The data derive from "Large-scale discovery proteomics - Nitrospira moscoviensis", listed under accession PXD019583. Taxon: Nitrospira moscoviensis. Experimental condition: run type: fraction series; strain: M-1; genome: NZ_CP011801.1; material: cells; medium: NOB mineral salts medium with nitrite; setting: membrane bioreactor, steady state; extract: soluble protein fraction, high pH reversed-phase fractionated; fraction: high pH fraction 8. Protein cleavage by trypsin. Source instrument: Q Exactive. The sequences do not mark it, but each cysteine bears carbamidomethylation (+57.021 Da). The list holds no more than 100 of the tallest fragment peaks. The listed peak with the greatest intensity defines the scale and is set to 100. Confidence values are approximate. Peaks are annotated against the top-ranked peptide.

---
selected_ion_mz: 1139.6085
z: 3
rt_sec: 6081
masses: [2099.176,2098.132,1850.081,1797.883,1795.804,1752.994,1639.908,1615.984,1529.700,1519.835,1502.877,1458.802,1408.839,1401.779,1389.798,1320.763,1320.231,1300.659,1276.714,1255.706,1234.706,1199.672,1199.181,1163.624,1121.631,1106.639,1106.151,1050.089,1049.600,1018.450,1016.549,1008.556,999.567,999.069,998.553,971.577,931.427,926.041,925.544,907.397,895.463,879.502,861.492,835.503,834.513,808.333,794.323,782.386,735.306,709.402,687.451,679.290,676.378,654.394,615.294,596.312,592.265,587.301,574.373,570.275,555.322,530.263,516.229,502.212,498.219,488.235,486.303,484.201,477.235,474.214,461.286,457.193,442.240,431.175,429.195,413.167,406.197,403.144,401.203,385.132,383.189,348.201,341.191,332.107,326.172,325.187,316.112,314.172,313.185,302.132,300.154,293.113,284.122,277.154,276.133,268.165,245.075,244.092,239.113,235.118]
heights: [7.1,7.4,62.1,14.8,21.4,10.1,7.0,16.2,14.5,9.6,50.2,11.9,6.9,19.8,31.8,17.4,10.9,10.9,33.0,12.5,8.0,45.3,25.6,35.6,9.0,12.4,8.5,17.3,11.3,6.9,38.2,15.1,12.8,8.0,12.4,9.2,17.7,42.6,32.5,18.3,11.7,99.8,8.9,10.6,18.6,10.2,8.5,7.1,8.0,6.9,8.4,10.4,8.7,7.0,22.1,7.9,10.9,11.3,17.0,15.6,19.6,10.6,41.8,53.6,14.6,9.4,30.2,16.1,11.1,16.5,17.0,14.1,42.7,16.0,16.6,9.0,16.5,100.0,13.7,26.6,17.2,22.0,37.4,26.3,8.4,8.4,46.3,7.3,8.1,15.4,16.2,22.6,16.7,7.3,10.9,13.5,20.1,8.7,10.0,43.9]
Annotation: 341.191 = y3+ +HGK | 442.240 = y4+ +T | 555.322 = y5+ +I | 654.394 = y6+ +V | 879.502 = y8+ +PQ | 1016.549 = y9+ +H | 1163.624 = y10+ +F | 1276.714 = y11+ +I | 1389.798 = y12+ +I | 1502.877 = y13+ +I | 1615.984 = y14+ +I | 1752.994 = y15+ +H | 1850.081 = y16+ +P | 925.544 = y16++ | 999.069 = y17++ +F | 1049.600 = y18++ +T | 1106.151 = y19++ +I | 1199.181 = y21++ +GE | 1255.706 = y22++ +I | 1320.231 = y23++ +E | 1401.779 = y24++ +Y | 302.132 = b3+ +VSD | 431.175 = b4+ +E | 502.212 = b5+ +A | 615.294 = b6+ +I | 907.397 = b8+ +YE | 861.492 = y8-H2O+ | 998.553 = y9-H2O+ | 284.122 = b3-H2O+ | 413.167 = b4-H2O+ | 484.201 = b5-H2O+ | 474.214 = a5+ | 587.301 = a6+ | 235.118 = internal-PH | 239.113 = internal-TH | 245.075 = internal-DE | 277.154 = internal-IY | 293.113 = internal-YE | 300.154 = internal-EIG | 314.172 = internal-EAI | 316.112 = internal-DEA | 325.187 = internal-PQV | 332.107 = internal-SDE | 348.201 = internal-PHI | 401.203 = internal-GEIT | 403.144 = internal-SDEA | 406.197 = internal-IYE | 429.195 = internal-DEAI | 461.286 = internal-PHII | 477.235 = internal-EAIY | 574.373 = internal-PHIII | 676.378 = internal-PQVITH | 687.451 = internal-PHIIII | 926.041 = y16++ iso1 | 999.567 = y17++ iso1 | 1199.672 = y21++ iso1
What it could be:
1. VSDEAIYEIGEITFPHIIIIFHPQVITHGK (secure)
Calculated monoisotopic mass: 3415.8180 Da
Mass error: -4.2 ppm
Intensity explained: 71%
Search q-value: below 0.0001
From protein: 2-oxoglutarate:ferredoxin oxidoreductase, gamma subunit (forC, A0A0K2G856)
Protein's organism: Nitrospira moscoviensis
Residues whose order the peaks leave open: V1-D3, G10-E11, P23-Q24, H28-K30